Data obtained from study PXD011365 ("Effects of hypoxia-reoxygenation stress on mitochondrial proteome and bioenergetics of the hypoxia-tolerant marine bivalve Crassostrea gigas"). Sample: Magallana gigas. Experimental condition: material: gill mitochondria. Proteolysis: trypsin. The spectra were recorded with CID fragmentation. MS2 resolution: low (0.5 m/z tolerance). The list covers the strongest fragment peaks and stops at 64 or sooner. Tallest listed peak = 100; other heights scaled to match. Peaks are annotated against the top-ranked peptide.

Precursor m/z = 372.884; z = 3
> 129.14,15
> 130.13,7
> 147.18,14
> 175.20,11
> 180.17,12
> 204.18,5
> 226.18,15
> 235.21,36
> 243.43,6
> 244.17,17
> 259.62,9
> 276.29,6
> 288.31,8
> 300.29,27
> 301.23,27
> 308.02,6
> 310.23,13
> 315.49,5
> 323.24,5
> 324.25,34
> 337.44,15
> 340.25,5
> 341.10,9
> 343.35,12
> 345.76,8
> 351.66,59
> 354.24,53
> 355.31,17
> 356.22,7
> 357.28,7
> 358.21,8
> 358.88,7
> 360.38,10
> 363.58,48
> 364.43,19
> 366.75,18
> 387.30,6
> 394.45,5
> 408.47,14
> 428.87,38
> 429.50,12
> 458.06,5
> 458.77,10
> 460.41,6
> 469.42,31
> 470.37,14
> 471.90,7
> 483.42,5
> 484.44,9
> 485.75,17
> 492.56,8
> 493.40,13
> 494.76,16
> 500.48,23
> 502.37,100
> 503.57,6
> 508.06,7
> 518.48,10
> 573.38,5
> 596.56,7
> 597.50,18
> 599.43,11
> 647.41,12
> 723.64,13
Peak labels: 502.37 (y4 or y8++), 428.87 (y7++), 300.29 (y5++), 485.75 (b8++), 129.14 (y1-H2O), 147.18 (y1), 599.43 (y5), 259.62 (b4++)
Candidate peptides:
  IM[+15.9949]KEPELLK | 99%
Explained intensity: 23%; Bonds covered: 3 of 8; Neutral mass: 1115.630 Da; Residues the ladder does not order: I1-M2, K3-E4, P5-L8